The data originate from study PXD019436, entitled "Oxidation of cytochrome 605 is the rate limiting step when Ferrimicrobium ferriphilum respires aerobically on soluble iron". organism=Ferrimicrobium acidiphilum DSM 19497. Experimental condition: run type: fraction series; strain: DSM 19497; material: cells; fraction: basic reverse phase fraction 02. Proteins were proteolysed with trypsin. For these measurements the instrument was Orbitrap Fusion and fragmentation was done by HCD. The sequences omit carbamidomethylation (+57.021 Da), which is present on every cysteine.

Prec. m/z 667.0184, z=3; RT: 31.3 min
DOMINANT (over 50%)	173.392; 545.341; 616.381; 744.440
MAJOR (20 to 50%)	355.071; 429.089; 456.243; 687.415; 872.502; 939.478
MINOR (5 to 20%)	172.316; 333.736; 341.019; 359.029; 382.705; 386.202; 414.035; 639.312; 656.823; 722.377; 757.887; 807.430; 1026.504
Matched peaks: 744.44 is y8 | 545.34 is y5 | 616.38 is y6 | 939.48 is b9 | 687.42 is y7 | 872.50 is y9 | 656.82 is b13^2+ | 1026.50 is b10 | 807.43 is y16^2+ | 757.89 is y15^2+ | 386.20 is b4 | 722.38 is y14^2+
Assignment: SANLVAHM(+15.99)VSTQGAAGSIIR 0.99
PTMs: oxidation on M8 | Molecular formula: C83H143N27O28S | Monoisotopic mass: 1998.0317 Da | Explained intensity: 62% | Bonds covered: 10 of 19 | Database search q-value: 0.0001 | Protein match: DUF4232 domain-containing protein (FEAC_03240, A0A0D8FYV9) | Protein positions: 73-92 | Species: Ferrimicrobium acidiphilum | Residues the ladder does not order: S1-L4, H7-V9, G16-R20